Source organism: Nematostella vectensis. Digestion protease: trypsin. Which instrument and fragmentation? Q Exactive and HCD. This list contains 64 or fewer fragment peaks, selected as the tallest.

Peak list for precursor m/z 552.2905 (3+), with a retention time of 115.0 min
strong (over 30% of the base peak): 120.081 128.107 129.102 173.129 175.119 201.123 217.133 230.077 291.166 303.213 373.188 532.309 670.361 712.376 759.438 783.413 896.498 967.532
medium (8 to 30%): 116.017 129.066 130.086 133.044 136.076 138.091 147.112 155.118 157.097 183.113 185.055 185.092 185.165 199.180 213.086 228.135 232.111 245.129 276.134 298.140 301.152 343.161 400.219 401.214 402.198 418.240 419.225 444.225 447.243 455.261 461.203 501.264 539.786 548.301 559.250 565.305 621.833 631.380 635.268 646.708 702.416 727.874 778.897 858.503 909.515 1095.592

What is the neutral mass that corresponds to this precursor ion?
M = (m/z − 1.00728) × 3 = 1653.850 Da.

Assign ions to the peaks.
175.12 y1 | 303.21 y2 | 418.24 y3 | 565.31 y4 | 712.38 y5 | 783.41 y6 | 896.50 y7 | 967.53 y8 | 1095.59 y9 | 548.30 y9²⁺ | 621.83 y10²⁺ | 670.36 y11²⁺ | 447.24 y11³⁺ | 727.87 y12²⁺ | 201.12 b2 | 401.21 y3-NH3 | 539.79 y9-NH3²⁺ | 183.11 b2-H2O | 298.14 b3-H2O | 173.13 a2 | 185.09 int DP-CO | 213.09 int DP | 217.13 int PF-CO | 245.13 int PF | 276.13 int FQ | 373.19 int PFQ | 444.23 int PFQA | 461.20 int TDPF | 120.08 imm F

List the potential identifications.
1. VTDPFQAIAFFDKR [0.99]